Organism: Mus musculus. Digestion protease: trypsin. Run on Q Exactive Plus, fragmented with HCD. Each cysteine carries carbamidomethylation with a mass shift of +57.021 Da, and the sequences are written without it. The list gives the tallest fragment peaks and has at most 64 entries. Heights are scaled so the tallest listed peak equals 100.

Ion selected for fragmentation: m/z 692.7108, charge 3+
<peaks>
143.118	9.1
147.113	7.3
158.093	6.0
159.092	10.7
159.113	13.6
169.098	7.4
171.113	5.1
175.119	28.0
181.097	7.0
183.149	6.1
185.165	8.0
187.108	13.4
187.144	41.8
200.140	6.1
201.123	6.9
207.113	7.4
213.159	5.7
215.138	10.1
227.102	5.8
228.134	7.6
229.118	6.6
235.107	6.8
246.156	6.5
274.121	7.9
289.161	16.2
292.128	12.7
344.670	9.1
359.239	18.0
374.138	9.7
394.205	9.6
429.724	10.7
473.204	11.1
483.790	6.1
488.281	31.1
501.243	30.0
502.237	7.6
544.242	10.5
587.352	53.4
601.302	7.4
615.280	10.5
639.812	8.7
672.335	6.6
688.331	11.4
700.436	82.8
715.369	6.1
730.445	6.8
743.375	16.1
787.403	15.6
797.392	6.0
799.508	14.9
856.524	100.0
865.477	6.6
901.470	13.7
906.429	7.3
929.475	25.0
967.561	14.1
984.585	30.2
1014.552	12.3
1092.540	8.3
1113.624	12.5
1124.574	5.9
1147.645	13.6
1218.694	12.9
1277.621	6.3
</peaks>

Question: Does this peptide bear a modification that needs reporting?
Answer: Yes, the following: oxidation on M6.

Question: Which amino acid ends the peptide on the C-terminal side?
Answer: R (arginine).

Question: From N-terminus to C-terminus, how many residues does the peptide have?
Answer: Number of residues: 19.

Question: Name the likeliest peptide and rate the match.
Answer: SVKPEM(ox)VAAYQGVLVELAR
Est. probability: 99%
Close rivals: none

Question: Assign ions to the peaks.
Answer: 175.119 [y1], 246.156 [y2], 359.239 [y3], 488.281 [y4], 587.352 [y5], 700.436 [y6], 799.508 [y7], 856.524 [y8], 984.585 [y9], 1147.645 [y10], 1218.694 [y11], 187.108 [b2], 688.331 [b6], 344.670 [b6 2+], 787.403 [b7], 394.205 [b7 2+], 429.724 [b8 2+], 929.475 [b9], 1092.540 [b10], 1277.621 [b12], 158.093 [y1-NH3], 967.561 [y9-NH3], 483.790 [y9-H2O 2+], 169.098 [b2-H2O], 865.477 [b9-CH4SO], 159.113 [a2], 143.118 [int VA-CO], 171.113 [int VA], 185.165 [int VL-CO], 201.123 [int VE-CO], 207.113 [int AY-CO], 213.159 [int VL], 227.102 [int PE], 229.118 [int VE], 235.107 [int AY], 292.128 [int YQ], 374.138 [int PEM(ox)], 473.204 [int PEM(ox)V], 502.237 [int KPEM(ox)], 544.242 [int PEM(ox)VA], 615.280 [int PEM(ox)VAA]

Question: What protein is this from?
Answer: Neurochondrin (Ncdn, Q9Z0E0), residues 678 to 696.